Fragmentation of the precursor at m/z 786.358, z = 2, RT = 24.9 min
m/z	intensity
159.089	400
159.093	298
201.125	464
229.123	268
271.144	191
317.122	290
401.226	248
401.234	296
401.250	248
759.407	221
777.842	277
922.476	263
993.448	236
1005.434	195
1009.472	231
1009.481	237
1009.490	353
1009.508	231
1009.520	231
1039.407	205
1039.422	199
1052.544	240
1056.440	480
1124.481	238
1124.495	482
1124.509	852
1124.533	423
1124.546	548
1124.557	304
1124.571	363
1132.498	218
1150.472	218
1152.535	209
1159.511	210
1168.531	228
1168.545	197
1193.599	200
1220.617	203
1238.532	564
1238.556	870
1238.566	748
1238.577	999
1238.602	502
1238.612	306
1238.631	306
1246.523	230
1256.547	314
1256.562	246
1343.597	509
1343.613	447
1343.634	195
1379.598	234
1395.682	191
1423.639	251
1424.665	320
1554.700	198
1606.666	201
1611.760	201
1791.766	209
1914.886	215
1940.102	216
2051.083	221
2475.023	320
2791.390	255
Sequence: DLSSLSRYSDNWE
ID confidence: 99%
Chemical formula: C67H98N18O26
Bond coverage: 9 of 12
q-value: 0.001
Source protein: Cation-independent mannose-6-phosphate receptor (IGF2R, P11717)
Taxon: Homo sapiens
Precursor neutral mass: 1570.701 Da
Stretches of unproven order: D1-L2, S4-L5, S6-R7
Fragment matches:
- b11, 1238.566
- y10-H2O, 1238.532
- y11, 1343.597
- y8, 1056.440
- a2, 201.125
- b10, 1124.533
- b9, 1009.490
- b12, 1424.665
- y10, 1256.547
- imm(W), 159.093
- precursor-NH3^2+, 777.842
- b2, 229.123
- b8, 922.476
- b7, 759.407
- y8-NH3, 1039.407

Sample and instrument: The sample analysed here came from Homo sapiens. Sample conditions: run type: fraction series; strain: IHW09004; material: HLA-homozygous B lymphoblastoid cells; medium: RPMI with 15% fetal bovine serum and sodium pyruvate; extract: HLA-DQ-bound peptides (SPVL3 antibody affinity eluate); fraction: RP-HPLC fraction 22. No protease was used to prepare these peptides. Instrument for these spectra: TripleTOF 5600.